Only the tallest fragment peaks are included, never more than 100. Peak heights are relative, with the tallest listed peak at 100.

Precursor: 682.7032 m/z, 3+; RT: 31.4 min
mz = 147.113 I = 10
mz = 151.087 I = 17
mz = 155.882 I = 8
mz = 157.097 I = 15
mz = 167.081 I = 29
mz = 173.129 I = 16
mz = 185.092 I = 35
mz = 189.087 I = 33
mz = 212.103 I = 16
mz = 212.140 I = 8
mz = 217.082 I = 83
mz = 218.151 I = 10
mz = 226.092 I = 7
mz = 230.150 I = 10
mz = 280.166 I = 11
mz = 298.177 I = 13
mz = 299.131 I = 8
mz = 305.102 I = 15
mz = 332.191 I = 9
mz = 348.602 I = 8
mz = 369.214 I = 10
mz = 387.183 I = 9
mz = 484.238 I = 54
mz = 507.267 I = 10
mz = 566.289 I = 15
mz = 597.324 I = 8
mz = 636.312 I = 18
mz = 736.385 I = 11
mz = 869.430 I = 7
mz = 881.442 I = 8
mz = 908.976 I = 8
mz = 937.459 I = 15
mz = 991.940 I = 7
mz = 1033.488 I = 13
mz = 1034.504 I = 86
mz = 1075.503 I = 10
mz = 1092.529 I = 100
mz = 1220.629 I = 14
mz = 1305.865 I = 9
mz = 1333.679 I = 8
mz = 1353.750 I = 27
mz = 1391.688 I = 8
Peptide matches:
1) KTPSLADIKPNTVDSFNAK (confidence 0.90)
Formula: C90H148N24O30
Calculated mass: 2045.0793 Da
Mass error: +4.1 ppm
Bonds covered: 8 of 18
Taxon: Sordaria macrospora
Residues the ladder does not order: K1-T2, P3-I8, P10-N11, T12-D14, S15-F16
Peak identities: y10 = 1092.529, internal PSLAD = 484.238, y5 = 566.289, y11 = 1220.629, internal PSL = 298.177, internal PSL-H2O = 280.166, y10-NH3 = 1075.503, y2 = 218.151, internal PSLA = 369.214, y1 = 147.113, b2 = 230.150, y3 = 332.191, internal PSLADI = 597.324, b2-H2O = 212.140, y8 = 881.442, y17 2+ = 908.976

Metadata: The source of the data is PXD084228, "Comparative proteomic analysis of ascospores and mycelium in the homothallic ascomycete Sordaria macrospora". Sampled organism(s): Sordaria macrospora. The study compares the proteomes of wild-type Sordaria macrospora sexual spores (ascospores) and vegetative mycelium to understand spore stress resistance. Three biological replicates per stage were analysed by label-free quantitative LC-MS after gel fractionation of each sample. Recorded for this sample: genotype: wild type; medium: SWG medium. The proteins had been digested by trypsin. The mass spectrometer used was Q Exactive HF, with HCD as the fragmentation method.